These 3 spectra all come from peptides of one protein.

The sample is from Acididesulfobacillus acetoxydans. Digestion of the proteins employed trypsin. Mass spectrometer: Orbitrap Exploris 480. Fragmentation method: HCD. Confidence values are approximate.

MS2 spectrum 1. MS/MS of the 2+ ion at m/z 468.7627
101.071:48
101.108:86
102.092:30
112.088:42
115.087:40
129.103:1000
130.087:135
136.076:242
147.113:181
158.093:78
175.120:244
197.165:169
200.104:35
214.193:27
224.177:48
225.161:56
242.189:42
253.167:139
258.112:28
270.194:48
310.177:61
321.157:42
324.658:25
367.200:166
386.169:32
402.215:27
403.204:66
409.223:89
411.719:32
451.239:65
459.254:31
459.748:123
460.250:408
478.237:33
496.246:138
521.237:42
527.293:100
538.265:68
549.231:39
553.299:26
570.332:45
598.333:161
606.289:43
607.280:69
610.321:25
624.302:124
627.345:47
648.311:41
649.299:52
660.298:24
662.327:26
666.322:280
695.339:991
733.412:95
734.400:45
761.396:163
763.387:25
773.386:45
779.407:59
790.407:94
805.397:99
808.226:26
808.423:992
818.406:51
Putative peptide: KLAQEGYK (high, 99%)
Interpreted peaks:
101.071:48 [imm(Q)]
101.108:86 [a1]
102.092:30 [?]
112.088:42 [?]
115.087:40 [?]
129.103:1000 [y1-H2O]
130.087:135 [y1-NH3]
136.076:242 [imm(Y)]
147.113:181 [y1]
158.093:78 [?]
175.120:244 [?]
197.165:169 [?]
200.104:35 [internal AQ]
214.193:27 [a2]
224.177:48 [b2-H2O]
225.161:56 [b2-NH3]
242.189:42 [b2]
253.167:139 [?]
258.112:28 [internal QE]
270.194:48 [?]
310.177:61 [y2]
321.157:42 [?]
324.658:25 [?]
367.200:166 [y3]
386.169:32 [internal AQEG]
402.215:27 [?]
403.204:66 [?]
409.223:89 [?]
411.719:32 [?]
451.239:65 [?]
459.254:31 [?]
459.748:123 [?]
460.250:408 [precursor-NH3^2]
478.237:33 [y4-H2O]
496.246:138 [y4]
521.237:42 [?]
527.293:100 [?]
538.265:68 [?]
549.231:39 [?]
553.299:26 [b5-NH3]
570.332:45 [b5]
598.333:161 [?]
606.289:43 [y5-H2O]
607.280:69 [y5-NH3]
610.321:25 [b6-NH3]
624.302:124 [y5]
627.345:47 [b6]
648.311:41 [?]
649.299:52 [?]
660.298:24 [?]
662.327:26 [?]
666.322:280 [?]
695.339:991 [y6]
733.412:95 [?]
734.400:45 [?]
761.396:163 [?]
763.387:25 [?]
773.386:45 [b7-NH3]
779.407:59 [?]
790.407:94 [b7]
805.397:99 [?]
808.226:26 [?]
808.423:992 [y7]
818.406:51 [?]

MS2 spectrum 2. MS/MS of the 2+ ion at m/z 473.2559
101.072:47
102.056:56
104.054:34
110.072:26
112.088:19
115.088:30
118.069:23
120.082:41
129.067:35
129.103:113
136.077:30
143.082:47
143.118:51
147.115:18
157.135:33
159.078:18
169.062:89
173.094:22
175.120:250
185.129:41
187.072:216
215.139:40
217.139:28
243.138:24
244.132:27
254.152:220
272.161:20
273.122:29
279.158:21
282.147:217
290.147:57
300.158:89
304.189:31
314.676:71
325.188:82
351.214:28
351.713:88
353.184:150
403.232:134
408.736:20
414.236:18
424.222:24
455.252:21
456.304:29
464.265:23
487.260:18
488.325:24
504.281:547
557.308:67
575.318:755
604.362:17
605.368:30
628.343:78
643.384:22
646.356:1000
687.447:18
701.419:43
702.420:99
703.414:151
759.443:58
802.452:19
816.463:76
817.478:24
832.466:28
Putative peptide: EGIAATLDR (high, 99%)
Interpreted peaks:
101.072:47 [?]
102.056:56 [a1]
104.054:34 [?]
110.072:26 [?]
112.088:19 [imm(R-NH3)]
115.088:30 [internal AA-CO]
118.069:23 [?]
120.082:41 [?]
129.067:35 [?]
129.103:113 [?]
136.077:30 [?]
143.082:47 [internal AA]
143.118:51 [?]
147.115:18 [?]
157.135:33 [internal IA-CO]
159.078:18 [a2]
169.062:89 [b2-H2O]
173.094:22 [internal AT]
175.120:250 [y1]
185.129:41 [internal IA]
187.072:216 [b2]
215.139:40 [internal TL]
217.139:28 [?]
243.138:24 [?]
244.132:27 [y4-NH3^2]
254.152:220 [?]
272.161:20 [a3]
273.122:29 [y2-NH3]
279.158:21 [y5-H2O^2]
282.147:217 [b3-H2O]
290.147:57 [y2]
300.158:89 [b3]
304.189:31 [?]
314.676:71 [y6-H2O^2]
325.188:82 [?]
351.214:28 [?]
351.713:88 [?]
353.184:150 [b4-H2O]
403.232:134 [y3]
408.736:20 [y8^2]
414.236:18 [?]
424.222:24 [b5-H2O]
455.252:21 [?]
456.304:29 [?]
464.265:23 [?]
487.260:18 [y4-NH3]
488.325:24 [?]
504.281:547 [y4]
557.308:67 [y5-H2O]
575.318:755 [y5]
604.362:17 [?]
605.368:30 [?]
628.343:78 [y6-H2O]
643.384:22 [?]
646.356:1000 [y6]
687.447:18 [?]
701.419:43 [?]
702.420:99 [?]
703.414:151 [?]
759.443:58 [y7]
802.452:19 [?]
816.463:76 [y8]
817.478:24 [?]
832.466:28 [?]

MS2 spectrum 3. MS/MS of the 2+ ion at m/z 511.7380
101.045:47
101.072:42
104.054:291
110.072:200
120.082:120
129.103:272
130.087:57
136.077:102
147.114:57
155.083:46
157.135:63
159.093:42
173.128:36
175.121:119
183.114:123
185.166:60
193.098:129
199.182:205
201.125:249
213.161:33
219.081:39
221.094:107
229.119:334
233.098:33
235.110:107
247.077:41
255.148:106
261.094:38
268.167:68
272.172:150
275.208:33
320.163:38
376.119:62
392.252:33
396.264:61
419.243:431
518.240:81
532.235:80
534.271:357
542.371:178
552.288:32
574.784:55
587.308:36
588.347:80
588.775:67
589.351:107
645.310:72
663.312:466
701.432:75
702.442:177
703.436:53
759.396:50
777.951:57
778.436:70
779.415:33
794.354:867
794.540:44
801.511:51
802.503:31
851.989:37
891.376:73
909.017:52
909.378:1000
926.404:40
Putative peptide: IDMEDFPR (high, 99%)
Interpreted peaks:
101.045:47 [?]
101.072:42 [?]
104.054:291 [imm(M)]
110.072:200 [?]
120.082:120 [imm(F)]
129.103:272 [?]
130.087:57 [?]
136.077:102 [?]
147.114:57 [?]
155.083:46 [?]
157.135:63 [?]
159.093:42 [?]
173.128:36 [?]
175.121:119 [y1]
183.114:123 [?]
185.166:60 [?]
193.098:129 [?]
199.182:205 [?]
201.125:249 [a2]
213.161:33 [?]
219.081:39 [internal DM-CO]
221.094:107 [?]
229.119:334 [b2]
233.098:33 [?]
235.110:107 [?]
247.077:41 [internal DM]
255.148:106 [y2-NH3]
261.094:38 [?]
268.167:68 [?]
272.172:150 [y2]
275.208:33 [?]
320.163:38 [?]
376.119:62 [internal DME]
392.252:33 [?]
396.264:61 [?]
419.243:431 [y3]
518.240:81 [?]
532.235:80 [?]
534.271:357 [y4]
542.371:178 [?]
552.288:32 [?]
574.784:55 [?]
587.308:36 [?]
588.347:80 [?]
588.775:67 [?]
589.351:107 [?]
645.310:72 [?]
663.312:466 [y5]
701.432:75 [?]
702.442:177 [?]
703.436:53 [?]
759.396:50 [?]
777.951:57 [?]
778.436:70 [?]
779.415:33 [?]
794.354:867 [y6]
794.540:44 [?]
801.511:51 [?]
802.503:31 [?]
851.989:37 [?]
891.376:73 [y7-H2O]
909.017:52 [?]
909.378:1000 [y7]
926.404:40 [?]

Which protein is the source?
proline dehydrogenase (DEACI_1913, A0A8S0W7X8).

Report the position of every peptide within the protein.
EGIAATLDR (52-60), IDMEDFPR (130-137), KLAQEGYK (258-265).

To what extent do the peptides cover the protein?
They account for 25 of the protein's 301 residues (8%).